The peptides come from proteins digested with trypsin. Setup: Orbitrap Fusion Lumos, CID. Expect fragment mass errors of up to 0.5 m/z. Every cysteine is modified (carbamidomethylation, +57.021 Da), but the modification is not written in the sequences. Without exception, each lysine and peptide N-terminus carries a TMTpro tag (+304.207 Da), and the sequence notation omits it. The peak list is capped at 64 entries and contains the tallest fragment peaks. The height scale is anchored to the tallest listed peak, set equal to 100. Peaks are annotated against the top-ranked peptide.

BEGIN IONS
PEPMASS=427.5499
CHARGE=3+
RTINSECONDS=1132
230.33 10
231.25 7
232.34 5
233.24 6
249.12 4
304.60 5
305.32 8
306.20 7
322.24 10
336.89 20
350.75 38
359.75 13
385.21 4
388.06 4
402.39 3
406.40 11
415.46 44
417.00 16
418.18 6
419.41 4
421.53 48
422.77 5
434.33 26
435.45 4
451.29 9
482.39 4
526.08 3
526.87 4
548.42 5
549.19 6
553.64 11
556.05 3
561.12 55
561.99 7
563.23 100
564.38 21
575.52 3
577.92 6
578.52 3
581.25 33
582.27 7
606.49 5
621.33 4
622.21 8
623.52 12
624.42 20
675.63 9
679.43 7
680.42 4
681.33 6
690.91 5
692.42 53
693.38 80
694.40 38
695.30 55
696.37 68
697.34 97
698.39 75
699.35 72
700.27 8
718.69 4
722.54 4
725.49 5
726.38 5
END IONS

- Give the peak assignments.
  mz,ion
322.24,y2
581.25,y4
359.75,y5(2+)
434.33,b1
563.23,b2
350.75,b3(2+)
553.64,b6(2+)
406.40,a1
435.45,b1 13C
564.38,b2 13C
582.27,y4 13C

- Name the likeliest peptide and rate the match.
  EEHCVFR (high, 95%)